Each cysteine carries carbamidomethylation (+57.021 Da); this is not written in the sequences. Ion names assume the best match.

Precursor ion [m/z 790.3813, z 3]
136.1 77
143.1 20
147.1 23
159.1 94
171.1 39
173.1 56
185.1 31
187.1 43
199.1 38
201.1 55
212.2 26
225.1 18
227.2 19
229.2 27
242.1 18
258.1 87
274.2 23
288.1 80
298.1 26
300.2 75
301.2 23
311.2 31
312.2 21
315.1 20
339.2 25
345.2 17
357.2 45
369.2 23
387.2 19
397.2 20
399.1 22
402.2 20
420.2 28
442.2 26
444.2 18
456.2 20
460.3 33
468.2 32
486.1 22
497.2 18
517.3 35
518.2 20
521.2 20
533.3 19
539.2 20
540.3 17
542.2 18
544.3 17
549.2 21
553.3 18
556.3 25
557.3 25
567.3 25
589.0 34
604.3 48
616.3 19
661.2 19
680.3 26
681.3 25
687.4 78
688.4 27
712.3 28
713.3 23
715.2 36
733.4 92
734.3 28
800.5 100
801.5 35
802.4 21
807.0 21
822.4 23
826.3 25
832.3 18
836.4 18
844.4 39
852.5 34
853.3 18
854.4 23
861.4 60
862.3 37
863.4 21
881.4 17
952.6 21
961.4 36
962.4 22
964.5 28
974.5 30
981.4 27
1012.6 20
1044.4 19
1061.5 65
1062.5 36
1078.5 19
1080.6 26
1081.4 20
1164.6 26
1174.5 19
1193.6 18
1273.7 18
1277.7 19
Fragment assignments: y2 = 288.1 | y4 = 460.3 | y5 = 517.3 | y6 = 604.3 | y7 = 733.4 | y8 = 861.4 | y9 = 974.5 | y10 = 1061.5 | y16^2 = 854.4 | b5 = 549.2 | b9 = 961.4 | y4-H2O = 442.2 | b3-H2O = 315.1 | a5 = 521.2 | immonium Y = 136.1 | y7+i = 734.3 | y8+i = 862.3 | b9+i = 962.4 | y10+i = 1062.5
Best candidate: M(+15.99)ANTDLALDYALSLQESGGDIR
Est. probability: 99%
Next best: none in contention
Mods: oxidation on M1
Elemental formula: C99H161N27O38S
Theoretical neutral mass: 2368.1217 Da
Error: +0.2 ppm
Matched intensity: 25%
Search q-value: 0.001
Protein's organism: Trichodesmium erythraeum
Order taken from the database: M1-D5, A7-D9, Y10-L12, G19-D20, I21-R22

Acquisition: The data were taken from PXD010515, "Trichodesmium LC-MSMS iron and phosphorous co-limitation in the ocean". The sample derives from Trichodesmium erythraeum IMS101. Experimental condition: strain: IMS101. Digested with trypsin. The mass spectrometer was Orbitrap Fusion. Fragment m/z values are accurate only to about 0.5.